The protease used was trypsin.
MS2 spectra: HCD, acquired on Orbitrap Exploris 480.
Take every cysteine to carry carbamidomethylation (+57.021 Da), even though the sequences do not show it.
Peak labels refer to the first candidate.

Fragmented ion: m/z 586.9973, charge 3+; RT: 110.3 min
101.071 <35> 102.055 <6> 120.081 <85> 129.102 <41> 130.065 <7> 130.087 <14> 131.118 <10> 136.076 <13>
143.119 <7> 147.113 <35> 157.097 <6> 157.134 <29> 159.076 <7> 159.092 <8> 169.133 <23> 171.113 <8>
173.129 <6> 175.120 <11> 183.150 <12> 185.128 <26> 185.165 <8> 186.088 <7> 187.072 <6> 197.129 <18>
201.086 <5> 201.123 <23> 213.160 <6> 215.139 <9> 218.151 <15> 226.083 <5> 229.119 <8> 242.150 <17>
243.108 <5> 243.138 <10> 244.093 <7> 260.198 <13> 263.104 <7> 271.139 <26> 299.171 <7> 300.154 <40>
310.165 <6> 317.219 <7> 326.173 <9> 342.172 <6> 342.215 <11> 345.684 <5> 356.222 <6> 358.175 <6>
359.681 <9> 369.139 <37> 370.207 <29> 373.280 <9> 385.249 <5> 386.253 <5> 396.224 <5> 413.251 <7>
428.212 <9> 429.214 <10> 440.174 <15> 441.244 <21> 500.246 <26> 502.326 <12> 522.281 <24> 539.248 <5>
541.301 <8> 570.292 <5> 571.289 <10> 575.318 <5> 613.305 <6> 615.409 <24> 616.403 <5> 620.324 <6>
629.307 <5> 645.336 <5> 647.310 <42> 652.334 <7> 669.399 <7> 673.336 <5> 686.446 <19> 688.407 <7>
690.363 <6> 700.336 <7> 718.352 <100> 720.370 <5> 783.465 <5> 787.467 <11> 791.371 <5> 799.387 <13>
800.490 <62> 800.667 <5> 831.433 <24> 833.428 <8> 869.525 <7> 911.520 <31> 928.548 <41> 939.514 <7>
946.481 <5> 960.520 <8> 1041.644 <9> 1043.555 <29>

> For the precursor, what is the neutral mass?
1757.970 Da, calculated as (m/z − 1.00728) × 3.

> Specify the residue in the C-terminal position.
Lysine, symbol K.

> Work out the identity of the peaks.
y1 = 147.113, y2 = 260.198, y3 = 373.280, y4 = 502.326, y5 = 615.409, y6 = 686.446, y7 = 800.490, y8 = 928.548, y9 = 1041.644, b4 = 358.175, b5 = 429.214, b6 = 500.246, b7 = 647.310, b8 = 718.352, b8^2+ = 359.681, b9 = 831.433, y1-H2O = 129.102, y1-NH3 = 130.087, y7-NH3 = 783.465, y8-NH3 = 911.520, b7-H2O = 629.307, b8-H2O = 700.336, b13-H2O^2+ = 620.324, a8 = 690.363, int AL-CO = 157.134, int DA-CO = 159.076, int AL = 185.128, int NA = 186.088, int DA = 187.072, int LQ = 242.150, int QN = 243.108, int NAL = 299.171, int NALE = 428.212, imm. Q = 101.071, imm. E = 102.055, imm. F = 120.081

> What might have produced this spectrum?
GGKDAAFALQNALEIIK
ID confidence: 99%

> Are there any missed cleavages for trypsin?
1 skipped, after K3.

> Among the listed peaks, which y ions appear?
y1, y2, y3, y4, y5, y6, y7, y8 and y9.

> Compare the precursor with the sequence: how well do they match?
Theoretical m/z = 586.9965, thus error = +1.4 ppm.

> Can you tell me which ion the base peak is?
It is b8 at m/z 718.352: the first 8 residues (GGKDAAFA), charge 1+.